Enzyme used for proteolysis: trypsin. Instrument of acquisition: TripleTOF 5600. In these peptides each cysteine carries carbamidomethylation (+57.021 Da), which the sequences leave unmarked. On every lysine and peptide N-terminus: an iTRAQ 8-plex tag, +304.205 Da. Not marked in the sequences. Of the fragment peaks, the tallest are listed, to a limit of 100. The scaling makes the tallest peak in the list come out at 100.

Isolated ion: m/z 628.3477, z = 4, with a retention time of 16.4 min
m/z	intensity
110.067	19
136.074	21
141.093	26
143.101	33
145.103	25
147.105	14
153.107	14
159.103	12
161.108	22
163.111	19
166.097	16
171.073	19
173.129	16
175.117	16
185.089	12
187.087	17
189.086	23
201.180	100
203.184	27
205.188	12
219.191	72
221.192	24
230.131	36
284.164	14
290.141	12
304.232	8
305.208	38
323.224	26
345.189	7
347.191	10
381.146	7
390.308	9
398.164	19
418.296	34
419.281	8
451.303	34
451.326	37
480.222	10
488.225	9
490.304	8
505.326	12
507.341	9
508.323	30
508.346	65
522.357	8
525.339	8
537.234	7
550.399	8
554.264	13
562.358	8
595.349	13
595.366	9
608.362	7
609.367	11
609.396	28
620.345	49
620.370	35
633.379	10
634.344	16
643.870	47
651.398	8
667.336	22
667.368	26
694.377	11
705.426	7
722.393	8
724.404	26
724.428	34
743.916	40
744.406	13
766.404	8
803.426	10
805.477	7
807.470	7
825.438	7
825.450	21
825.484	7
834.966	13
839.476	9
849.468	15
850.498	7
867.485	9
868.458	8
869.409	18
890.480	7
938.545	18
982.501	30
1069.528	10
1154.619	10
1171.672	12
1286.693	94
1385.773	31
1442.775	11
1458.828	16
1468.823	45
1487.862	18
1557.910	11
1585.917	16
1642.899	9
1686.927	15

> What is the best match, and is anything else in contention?
#1 ISDIRPGQDVTVTTNTGK: secure

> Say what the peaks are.
a1 390.308
int(PGQD) 398.164
b1 418.296
y1 451.326
b2 505.326
y2 508.346
y3 609.396
b3 620.345
y4-H2O 705.426
b11(2+) 743.916
b13-H2O(2+) 834.966
b8 1171.672
b9 1286.693
b10 1385.773
b11-H2O 1468.823
b13 1686.927

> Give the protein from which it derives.
aconitate hydratase (Ahy_A08g039624, A0A445BWT0), residues 951 to 968 (other genes whose proteins hold it: 1).

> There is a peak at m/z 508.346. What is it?
Peak m/z 508.346 -> y2: the last 2 residues (GK), charge 1+.

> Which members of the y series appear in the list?
y1, y2 and y3.